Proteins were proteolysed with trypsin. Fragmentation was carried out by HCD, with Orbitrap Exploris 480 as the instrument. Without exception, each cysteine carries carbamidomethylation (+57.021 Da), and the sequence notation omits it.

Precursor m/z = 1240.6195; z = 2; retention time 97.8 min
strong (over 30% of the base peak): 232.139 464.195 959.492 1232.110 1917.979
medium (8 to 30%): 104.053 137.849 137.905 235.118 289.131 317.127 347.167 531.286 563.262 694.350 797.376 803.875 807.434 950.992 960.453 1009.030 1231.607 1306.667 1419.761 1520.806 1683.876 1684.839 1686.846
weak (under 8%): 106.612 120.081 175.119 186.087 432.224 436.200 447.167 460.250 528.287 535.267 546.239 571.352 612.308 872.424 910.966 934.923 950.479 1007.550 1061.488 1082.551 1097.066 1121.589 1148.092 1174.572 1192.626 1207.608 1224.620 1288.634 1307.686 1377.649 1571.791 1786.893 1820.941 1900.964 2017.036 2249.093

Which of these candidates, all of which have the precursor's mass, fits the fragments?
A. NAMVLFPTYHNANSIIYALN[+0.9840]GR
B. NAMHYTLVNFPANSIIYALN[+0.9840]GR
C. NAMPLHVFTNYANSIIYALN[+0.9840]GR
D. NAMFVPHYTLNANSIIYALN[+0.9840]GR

Best fit: D

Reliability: 0.99
Identified fragments: 175.119 (y1); 232.139 (y2); 347.167 (y3); 460.250 (y4); 531.286 (y5); 694.350 (y6); 807.434 (y7); 1007.550 (y9); 1121.589 (y10); 1192.626 (y11); 1306.667 (y12); 1419.761 (y13); 1520.806 (y14); 1683.876 (y15); 1820.941 (y16); 910.966 (y16 2+); 1917.979 (y17); 959.492 (y17 2+); 2017.036 (y18); 1009.030 (y18 2+); 1082.551 (y19 2+); 1148.092 (y20 2+); 186.087 (b2); 317.127 (b3); 464.195 (b4); 563.262 (b5); 797.376 (b7); 1061.488 (b9); 1174.572 (b10); 1786.893 (b16); 2249.093 (b20); 1900.964 (y17-NH3); 950.479 (y17-H2O 2+); 950.992 (y17-NH3 2+); 447.167 (b4-NH3); 546.239 (b5-NH3); 289.131 (a3); 436.200 (a4); 535.267 (a5); 1231.607 (precursor-H2O 2+); 1232.110 (precursor-NH3 2+); 235.118 (internal PH); 104.053 (imm. M); 120.081 (imm. F)